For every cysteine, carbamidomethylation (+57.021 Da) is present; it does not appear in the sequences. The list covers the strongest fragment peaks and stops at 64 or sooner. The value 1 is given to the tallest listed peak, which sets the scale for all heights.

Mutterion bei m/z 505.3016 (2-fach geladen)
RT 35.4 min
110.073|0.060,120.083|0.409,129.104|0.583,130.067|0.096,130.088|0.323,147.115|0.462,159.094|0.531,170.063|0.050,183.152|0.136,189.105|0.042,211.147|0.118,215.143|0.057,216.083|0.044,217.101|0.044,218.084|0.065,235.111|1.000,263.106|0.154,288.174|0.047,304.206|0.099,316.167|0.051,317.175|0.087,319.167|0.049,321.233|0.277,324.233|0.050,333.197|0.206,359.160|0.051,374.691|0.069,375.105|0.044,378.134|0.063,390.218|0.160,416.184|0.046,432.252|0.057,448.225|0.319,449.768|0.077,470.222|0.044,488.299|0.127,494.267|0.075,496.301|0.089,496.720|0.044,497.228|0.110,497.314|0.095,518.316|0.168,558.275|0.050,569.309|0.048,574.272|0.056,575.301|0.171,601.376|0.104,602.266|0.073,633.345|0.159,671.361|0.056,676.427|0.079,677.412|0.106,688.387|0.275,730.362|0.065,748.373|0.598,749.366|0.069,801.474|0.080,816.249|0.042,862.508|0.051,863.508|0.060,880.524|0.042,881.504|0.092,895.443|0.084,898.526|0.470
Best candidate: no peptide assigned

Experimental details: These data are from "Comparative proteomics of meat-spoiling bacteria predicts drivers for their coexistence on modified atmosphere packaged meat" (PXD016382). Sample conditions: material: bacterial cells; medium: meat simulation medium; time: exponential growth phase. Peptides were generated by digestion with trypsin. Peptides were fragmented with HCD and the spectra were recorded on Q Exactive HF-X.